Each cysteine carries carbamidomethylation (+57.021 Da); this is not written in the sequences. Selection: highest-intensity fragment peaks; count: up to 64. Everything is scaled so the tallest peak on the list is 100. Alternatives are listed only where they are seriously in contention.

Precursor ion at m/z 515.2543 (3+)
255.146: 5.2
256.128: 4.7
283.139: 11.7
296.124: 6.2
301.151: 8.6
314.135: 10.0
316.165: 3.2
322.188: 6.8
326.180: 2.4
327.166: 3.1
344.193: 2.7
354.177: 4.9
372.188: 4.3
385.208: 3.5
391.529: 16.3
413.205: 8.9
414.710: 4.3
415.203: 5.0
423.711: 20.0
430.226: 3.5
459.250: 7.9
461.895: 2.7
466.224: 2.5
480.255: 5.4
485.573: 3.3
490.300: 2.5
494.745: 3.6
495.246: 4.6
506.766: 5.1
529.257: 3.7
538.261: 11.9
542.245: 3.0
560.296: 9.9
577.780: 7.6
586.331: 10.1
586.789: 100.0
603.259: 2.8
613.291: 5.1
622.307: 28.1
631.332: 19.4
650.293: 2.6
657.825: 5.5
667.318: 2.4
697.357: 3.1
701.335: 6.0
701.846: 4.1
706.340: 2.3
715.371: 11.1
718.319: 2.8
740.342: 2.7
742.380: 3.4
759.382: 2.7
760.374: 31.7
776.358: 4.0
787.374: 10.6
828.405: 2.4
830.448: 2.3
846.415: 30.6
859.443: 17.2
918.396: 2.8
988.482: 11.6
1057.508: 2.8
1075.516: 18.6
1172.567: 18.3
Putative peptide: AASAAPSEVEATHFR
Assignment confidence: 99%
Error: -1.0 ppm
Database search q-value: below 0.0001
Protein: Endonuclease MutS2 (mutS2, Q1D4Q8)
Protein positions: 710-724
Peak assignments:
256.128  internal APS
283.139  b4-18
296.124  internal PSE-18
301.151  b4
314.135  internal PSE
316.165  y5(2+)
322.188  y2
327.166  internal SAAP
344.193  a5
354.177  b5-18
372.188  b5
413.205  internal PSEV
430.226  y7(2+)
459.250  y3
494.745  y8(2+)
529.257  y9-18(2+)
538.261  y9(2+)
542.245  internal PSEVE
560.296  y4
577.780  y10-18(2+)
586.789  y10(2+)
622.307  y11(2+)
631.332  y5
657.825  y12(2+)
701.335  y13(2+)
760.374  y6
859.443  y7
988.482  y8
1057.508  y9-18
1075.516  y9
1172.567  y10

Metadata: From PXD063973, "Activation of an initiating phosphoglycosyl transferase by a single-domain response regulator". Material from Myxococcus xanthus DK 1622 was analysed. Sample conditions: strain: DK1622 background; material: cells. The protease used was trypsin. Instrument: Orbitrap Exploris 480 (fragmentation by HCD).